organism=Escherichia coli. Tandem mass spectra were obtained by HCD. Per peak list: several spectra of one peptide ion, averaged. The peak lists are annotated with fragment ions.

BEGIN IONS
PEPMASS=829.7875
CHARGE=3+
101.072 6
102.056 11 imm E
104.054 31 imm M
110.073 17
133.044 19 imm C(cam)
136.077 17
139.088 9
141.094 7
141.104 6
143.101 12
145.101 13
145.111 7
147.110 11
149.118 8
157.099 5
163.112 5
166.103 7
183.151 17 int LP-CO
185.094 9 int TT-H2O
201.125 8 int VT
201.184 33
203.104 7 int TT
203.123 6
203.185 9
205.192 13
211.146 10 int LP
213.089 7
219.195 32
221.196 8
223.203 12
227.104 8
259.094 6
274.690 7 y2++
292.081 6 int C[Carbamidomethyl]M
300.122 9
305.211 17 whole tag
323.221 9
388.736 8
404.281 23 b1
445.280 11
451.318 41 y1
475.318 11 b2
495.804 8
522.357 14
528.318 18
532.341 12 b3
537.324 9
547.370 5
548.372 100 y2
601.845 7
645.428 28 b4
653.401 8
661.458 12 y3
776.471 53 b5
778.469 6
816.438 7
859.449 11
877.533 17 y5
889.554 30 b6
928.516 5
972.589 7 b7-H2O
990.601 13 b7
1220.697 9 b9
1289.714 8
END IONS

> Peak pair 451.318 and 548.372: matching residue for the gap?
The peaks are 97.054 apart, matching proline (P) with residue mass 97.053.

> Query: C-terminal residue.
Lysine, symbol K.

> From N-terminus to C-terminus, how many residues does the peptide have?
17 residues.

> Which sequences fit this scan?
[iTRAQ8plex]-VAGLMITTEC[Carbamidomethyl]MVTDLPK[iTRAQ8plex] [firm]

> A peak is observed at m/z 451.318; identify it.
m/z 451.318 is due to y1, that is, the last residue (K), charge 1+.

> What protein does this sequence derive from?
Chaperonin GroEL (groEL, P0A6F5), residues 510 to 526.

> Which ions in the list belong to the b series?
b1, b2, b3, b4, b5, b6, b7 and b9.